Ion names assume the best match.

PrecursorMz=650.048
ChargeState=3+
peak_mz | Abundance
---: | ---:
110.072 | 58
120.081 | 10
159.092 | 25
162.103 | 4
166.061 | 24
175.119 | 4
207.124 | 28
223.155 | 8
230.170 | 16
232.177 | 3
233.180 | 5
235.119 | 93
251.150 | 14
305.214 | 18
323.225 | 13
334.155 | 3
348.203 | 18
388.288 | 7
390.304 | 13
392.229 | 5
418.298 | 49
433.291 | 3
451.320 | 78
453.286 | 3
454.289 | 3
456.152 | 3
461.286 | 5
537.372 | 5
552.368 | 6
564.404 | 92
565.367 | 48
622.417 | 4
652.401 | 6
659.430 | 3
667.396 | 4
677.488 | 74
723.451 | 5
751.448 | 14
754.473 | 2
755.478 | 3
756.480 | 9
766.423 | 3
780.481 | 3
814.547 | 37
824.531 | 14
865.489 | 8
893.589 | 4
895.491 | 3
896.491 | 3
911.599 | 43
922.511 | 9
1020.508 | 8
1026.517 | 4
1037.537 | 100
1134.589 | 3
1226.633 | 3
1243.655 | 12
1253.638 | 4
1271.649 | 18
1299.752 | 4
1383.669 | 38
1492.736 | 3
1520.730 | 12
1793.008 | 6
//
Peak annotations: {"451.320": "y1+ +K[TMTpro]", "564.404": "y2+ +I", "677.488": "y3+ +L", "814.547": "y4+ +H", "911.599": "y5+ +P", "418.298": "b1+ +[TMTpro]-L", "565.367": "b2+ +F", "751.448": "b3+ +W", "865.489": "b4+ +N", "922.511": "b5+ +G", "1037.537": "b6+ +D", "1134.589": "b7+ +P", "1271.649": "b8+ +H", "1020.508": "b6-NH3+", "1253.638": "b8-H2O+", "390.304": "a1+", "537.372": "a2+", "723.451": "a3+", "1243.655": "a8+", "207.124": "internal PH-CO", "223.155": "internal HL-CO", "235.119": "internal PH", "251.150": "internal HL", "334.155": "internal FW", "348.203": "internal PHL", "461.286": "internal PHLI", "110.072": "Imm-H", "120.081": "Imm-F", "159.092": "Imm-W", "305.214": "tag ion"}
Best hit: [TMTpro]-LFWNGDPHLIK[TMTpro]
P(correct): 0.99
Alternative assignments: n/a
Modified residues: a TMTpro tag on the N-terminus and a TMTpro tag on K11 | Elemental formula: C81[13C]14H144N18[15N]4O21 | Theoretical neutral mass: 1947.1227 Da | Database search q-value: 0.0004 | Protein: Neuroblastoma-amplified sequence (NBAS, A0A9F2KUJ8) | Position in protein: 625-635

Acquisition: Sampled organism(s): Python bivittatus. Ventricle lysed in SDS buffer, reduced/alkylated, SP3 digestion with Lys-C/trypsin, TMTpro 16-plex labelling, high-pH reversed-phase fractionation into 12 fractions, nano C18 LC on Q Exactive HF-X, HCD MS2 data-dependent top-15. Sample conditions: material: heart ventricle tissue; mixed: pooled feeding timepoints (TMT multiplex). Protease: trypsin. Instrument for these spectra: Q Exactive HF-X. Peaks come from MaxQuant's processed lists, in which most multiply charged fragments are given as 1+.